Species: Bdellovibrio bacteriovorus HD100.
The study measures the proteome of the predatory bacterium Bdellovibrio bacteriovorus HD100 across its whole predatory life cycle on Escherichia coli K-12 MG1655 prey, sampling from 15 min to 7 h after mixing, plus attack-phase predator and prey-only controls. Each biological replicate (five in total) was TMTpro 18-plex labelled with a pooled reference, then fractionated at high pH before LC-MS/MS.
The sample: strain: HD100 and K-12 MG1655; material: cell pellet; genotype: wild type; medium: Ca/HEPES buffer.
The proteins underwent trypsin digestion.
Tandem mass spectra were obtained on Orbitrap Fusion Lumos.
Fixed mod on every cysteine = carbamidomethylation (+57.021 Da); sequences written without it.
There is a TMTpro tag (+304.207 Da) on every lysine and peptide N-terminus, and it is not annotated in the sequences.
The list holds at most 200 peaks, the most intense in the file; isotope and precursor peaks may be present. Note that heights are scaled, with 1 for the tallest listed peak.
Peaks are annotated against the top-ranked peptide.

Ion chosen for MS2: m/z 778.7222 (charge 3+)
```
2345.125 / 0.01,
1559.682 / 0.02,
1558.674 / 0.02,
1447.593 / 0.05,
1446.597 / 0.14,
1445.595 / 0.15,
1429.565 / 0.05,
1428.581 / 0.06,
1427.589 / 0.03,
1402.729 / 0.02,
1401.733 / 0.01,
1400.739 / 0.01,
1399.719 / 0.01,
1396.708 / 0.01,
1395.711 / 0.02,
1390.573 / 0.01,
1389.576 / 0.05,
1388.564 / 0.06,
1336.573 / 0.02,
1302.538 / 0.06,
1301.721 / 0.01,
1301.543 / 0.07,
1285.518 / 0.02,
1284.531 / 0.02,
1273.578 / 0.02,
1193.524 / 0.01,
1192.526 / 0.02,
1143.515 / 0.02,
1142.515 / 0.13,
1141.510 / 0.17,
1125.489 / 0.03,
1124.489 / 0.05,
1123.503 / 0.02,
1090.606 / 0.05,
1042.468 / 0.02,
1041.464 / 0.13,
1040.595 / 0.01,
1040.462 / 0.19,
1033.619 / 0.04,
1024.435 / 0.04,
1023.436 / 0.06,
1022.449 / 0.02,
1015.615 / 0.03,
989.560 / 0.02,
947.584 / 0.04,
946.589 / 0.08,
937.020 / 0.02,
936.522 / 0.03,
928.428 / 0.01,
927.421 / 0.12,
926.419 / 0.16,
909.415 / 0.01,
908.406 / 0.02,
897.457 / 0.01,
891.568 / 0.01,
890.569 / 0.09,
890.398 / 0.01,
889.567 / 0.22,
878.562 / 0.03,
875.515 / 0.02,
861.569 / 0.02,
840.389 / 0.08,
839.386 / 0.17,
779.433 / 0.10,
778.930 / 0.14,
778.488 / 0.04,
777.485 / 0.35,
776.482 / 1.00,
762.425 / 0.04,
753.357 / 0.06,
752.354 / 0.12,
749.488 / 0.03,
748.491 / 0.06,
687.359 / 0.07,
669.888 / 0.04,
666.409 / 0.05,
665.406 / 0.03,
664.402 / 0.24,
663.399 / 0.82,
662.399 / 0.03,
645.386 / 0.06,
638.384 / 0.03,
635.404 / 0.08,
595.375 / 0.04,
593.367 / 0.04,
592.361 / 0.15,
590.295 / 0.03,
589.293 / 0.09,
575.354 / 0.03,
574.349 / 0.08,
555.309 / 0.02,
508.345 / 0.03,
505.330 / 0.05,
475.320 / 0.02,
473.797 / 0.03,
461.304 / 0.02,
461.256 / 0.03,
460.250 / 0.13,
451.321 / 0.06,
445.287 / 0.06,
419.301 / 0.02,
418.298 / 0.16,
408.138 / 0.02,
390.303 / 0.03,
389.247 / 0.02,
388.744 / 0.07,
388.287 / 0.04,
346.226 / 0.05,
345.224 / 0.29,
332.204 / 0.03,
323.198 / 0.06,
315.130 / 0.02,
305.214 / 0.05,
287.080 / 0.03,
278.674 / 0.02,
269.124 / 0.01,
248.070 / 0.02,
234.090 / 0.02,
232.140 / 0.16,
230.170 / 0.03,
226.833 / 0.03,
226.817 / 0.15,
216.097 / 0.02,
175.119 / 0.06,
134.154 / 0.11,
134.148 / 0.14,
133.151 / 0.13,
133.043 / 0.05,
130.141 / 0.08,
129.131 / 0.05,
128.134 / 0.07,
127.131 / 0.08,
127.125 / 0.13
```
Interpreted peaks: b5+ = 776.482 | b4+ = 663.399 | b5+ iso1 = 777.485 | y3+ = 345.224 | b4+ iso1 = 664.402 | b6+ = 889.567 | y9+ = 1040.462 | y7+ = 839.386 | y10+ = 1141.510 | b1+ = 418.298 | y8+ = 926.419 | y2+ = 232.140 | y13+ = 1445.595 | b3+ = 592.361 | y13+ iso1 = 1446.597 | reporter ion = 134.148 | reporter ion = 133.151 | reporter ion = 127.125 | y4+ = 460.250 | y10+ iso1 = 1142.515 | y9+ iso1 = 1041.464 | y8+ iso1 = 927.421 | y6+ = 752.354 | reporter ion = 134.154 | b6+ iso1 = 890.569 | y5+ = 589.293 | reporter ion = 127.131 | a4+ = 635.404 | b3-H2O+ = 574.349 | y7+ iso1 = 840.389 | b7+ = 946.589 | reporter ion = 130.141 | y11+ = 1301.543 | reporter ion = 128.134 | b4-H2O+ = 645.386 | y11+ iso1 = 1302.538 | a5+ = 748.491 | y12+ = 1388.564 | y6+ iso1 = 753.357 | y1+ = 175.119 | y9-NH3+ = 1023.436 | tag ion = 305.214 | y10-NH3+ = 1124.489 | reporter ion = 129.131 | y3+ iso1 = 346.226 | y12+ iso1 = 1389.576 | y13+ iso2 = 1447.593 | imm. C(cam) = 133.043 | b2+ = 505.330 | b8+ = 1033.619 | b3+ iso1 = 593.367 | b7+ iso1 = 947.584 | y9-NH3+ iso1 = 1024.435 | b5+ iso2 = 778.488 | y5+ iso1 = 590.295 | a5+ iso1 = 749.488 | a1+ = 390.303 | b8-H2O+ = 1015.615 | y13-H2O+ = 1427.589 | y10-NH3+ iso1 = 1125.489 | b3-H2O+ iso1 = 575.354 | b4+ iso2 = 665.406 | y4+ iso1 = 461.256 | y14+ = 1558.674 | y10-H2O+ = 1123.503 | b1+ iso1 = 419.301 | y9-H2O+ = 1022.449 | y10+ iso2 = 1143.515 | y9+ iso2 = 1042.468 | internal SC = 248.070 | internal TN = 216.097 | internal YED = 408.138 | a6+ = 861.569 | y8-H2O+ = 908.406 | y14+ iso1 = 1559.682 | y8+ iso2 = 928.428 | y8-H2O+ iso1 = 909.415 | y12+ iso2 = 1390.573 | b6+ iso2 = 891.568
Sequence: ISSALIGSCTNSSYEDIGR
Probability: 0.99
Modified residues: only the fixed ones | Elemental formula: C91[13C]7H161N25[15N]2O36S | Theoretical neutral mass: 2333.1494 Da | Matched intensity: 81% | Cleavages seen: 18 of 18 | Source protein: Aconitate hydratase A (leuC, Q6MJJ3) | Protein's organism: Bdellovibrio bacteriovorus | Residues whose order the peaks leave open: none